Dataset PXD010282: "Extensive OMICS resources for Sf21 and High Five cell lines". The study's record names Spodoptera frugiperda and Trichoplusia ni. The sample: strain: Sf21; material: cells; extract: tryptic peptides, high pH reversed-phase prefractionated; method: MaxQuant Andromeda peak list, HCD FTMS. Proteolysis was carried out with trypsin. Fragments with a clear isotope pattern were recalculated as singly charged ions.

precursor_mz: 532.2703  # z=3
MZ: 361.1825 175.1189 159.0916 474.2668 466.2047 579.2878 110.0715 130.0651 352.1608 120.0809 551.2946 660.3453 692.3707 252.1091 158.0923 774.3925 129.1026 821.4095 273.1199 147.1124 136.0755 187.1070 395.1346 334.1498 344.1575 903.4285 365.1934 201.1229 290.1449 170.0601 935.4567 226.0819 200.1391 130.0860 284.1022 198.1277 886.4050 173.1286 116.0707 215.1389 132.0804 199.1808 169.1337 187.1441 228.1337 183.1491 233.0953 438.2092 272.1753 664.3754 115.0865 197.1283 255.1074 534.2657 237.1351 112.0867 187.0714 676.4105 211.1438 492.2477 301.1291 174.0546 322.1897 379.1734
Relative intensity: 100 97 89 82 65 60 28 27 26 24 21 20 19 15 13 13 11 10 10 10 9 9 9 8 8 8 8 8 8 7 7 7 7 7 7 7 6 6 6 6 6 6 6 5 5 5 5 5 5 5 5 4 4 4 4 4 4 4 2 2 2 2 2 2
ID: DVHNIIENWIADR [99%]
Mods: none; Chemical formula: C70H107N21O22; Mass error: -0.6 ppm; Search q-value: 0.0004; Observed mass: 1593.789 Da
Annotation: 175.1189 -> y1; 290.1449 -> y2; 361.1825 -> y3; 474.2668 -> y4; 660.3453 -> y5; 774.3925 -> y6; 903.4285 -> y7; 352.1608 -> b3; 466.2047 -> b4; 579.2878 -> b5; 692.3707 -> b6; 821.4095 -> b7; 935.4567 -> b8; 158.0923 -> y1-NH3; 273.1199 -> y2-NH3; 344.1575 -> y3-NH3; 886.4050 -> y7-NH3; 334.1498 -> b3-H2O; 187.1070 -> a2; 438.2092 -> a4; 551.2946 -> a5; 664.3754 -> a6; 187.0714 -> internal AD; 200.1391 -> internal NI-CO; 228.1337 -> internal NI; 237.1351 -> internal VH; 252.1091 -> internal HN; 301.1291 -> internal NW; 365.1934 -> internal HNI; 110.0715 -> imm H; 112.0867 -> imm R-NH3; 159.0916 -> imm W